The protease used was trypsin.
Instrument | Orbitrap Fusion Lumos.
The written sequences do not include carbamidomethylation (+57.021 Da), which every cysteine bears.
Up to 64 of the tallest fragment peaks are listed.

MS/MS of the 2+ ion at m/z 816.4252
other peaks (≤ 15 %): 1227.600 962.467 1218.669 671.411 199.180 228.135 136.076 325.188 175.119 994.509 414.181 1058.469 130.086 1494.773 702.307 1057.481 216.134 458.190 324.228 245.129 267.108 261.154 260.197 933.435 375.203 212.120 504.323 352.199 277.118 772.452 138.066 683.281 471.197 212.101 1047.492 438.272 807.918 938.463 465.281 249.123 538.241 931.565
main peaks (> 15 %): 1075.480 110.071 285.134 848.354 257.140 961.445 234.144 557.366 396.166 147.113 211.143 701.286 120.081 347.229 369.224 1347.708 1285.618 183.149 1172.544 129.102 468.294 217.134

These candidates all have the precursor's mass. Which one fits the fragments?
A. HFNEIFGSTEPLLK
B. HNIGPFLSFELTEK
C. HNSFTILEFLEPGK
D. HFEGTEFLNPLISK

Best fit: D
Matched b and y ions: 5 for A, 2 for B, 2 for C and 19 for D.

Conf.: 0.99
Peak assignments: {"110.071": "immonium H", "120.081": "immonium F", "129.102": "y1-H2O", "130.086": "y1-NH3", "147.113": "y1", "183.149": "internal PL-CO", "211.143": "internal PL", "212.101": "internal NP", "216.134": "y2-H2O", "228.135": "internal LN", "234.144": "y2", "249.123": "internal FE-CO", "257.140": "a2", "277.118": "internal FE", "285.134": "b2", "324.228": "internal PLI", "325.188": "internal LNP", "347.229": "y3", "375.203": "internal FLN", "396.166": "b3-H2O", "414.181": "b3", "438.272": "internal LNPL", "471.197": "b4", "538.241": "b9++", "557.366": "y5", "671.411": "y6", "683.281": "b6-H2O", "701.286": "b6", "807.918": "prec-NH3++", "848.354": "b7", "931.565": "y8", "961.445": "b8", "1047.492": "a9", "1057.481": "b9-H2O", "1058.469": "b9-NH3", "1075.480": "b9", "1172.544": "b10", "1218.669": "y11", "1285.618": "b11", "1347.708": "y12", "1494.773": "y13"}